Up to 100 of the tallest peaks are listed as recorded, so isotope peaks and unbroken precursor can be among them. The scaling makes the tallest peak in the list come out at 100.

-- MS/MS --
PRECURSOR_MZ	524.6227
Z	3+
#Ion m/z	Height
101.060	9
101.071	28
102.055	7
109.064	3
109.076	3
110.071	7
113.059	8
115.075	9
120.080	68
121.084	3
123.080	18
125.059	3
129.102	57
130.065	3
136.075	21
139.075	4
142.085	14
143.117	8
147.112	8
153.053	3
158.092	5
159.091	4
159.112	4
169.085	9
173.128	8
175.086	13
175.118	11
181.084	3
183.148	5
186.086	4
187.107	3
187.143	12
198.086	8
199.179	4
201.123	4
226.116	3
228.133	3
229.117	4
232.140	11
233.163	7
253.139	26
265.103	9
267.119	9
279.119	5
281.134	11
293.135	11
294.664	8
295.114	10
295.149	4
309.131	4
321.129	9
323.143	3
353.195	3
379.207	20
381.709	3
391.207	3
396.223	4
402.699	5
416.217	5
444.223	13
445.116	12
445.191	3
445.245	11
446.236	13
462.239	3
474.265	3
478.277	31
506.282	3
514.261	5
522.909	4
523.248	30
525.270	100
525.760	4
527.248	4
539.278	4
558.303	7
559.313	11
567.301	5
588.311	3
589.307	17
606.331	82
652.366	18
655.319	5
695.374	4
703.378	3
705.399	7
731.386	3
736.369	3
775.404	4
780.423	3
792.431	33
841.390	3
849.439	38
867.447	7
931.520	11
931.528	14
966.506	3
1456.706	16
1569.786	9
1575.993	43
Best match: PSK[+72.0211]GPLQSVQVFGR
P(correct): 0.70
Next best: other, 0.30
Precursor neutral mass: 1570.846 Da
Peak annotations: 101.07 -> Q immonium, 120.08 -> F immonium, 121.08 -> F immonium M+1, 158.09 -> y(1)-NH3, 175.12 -> y(1), 232.14 -> y(2), 379.21 -> y(3), 381.71 -> b(7)-H2O++, 396.22 -> int(GPLQ), 474.27 -> int(VQVF), 478.28 -> y(4), 539.28 -> b(5), 588.31 -> b(11)-H2O++, 589.31 -> y(5)-NH3, 606.33 -> y(5), 652.37 -> b(6), 705.40 -> y(6), 775.40 -> y(7)-NH3, 780.42 -> b(7), 792.43 -> y(7), 849.44 -> b(8)-H2O, 867.45 -> b(8), 966.51 -> b(9)

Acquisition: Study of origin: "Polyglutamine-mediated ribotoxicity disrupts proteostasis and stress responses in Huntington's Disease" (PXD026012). The study covers Homo sapiens and Mus musculus. Sample conditions: method: HCD, Orbitrap MS/MS peak list (MaxQuant). Proteins were proteolysed with trypsin. Note that fragments of known charge are reported as if singly charged.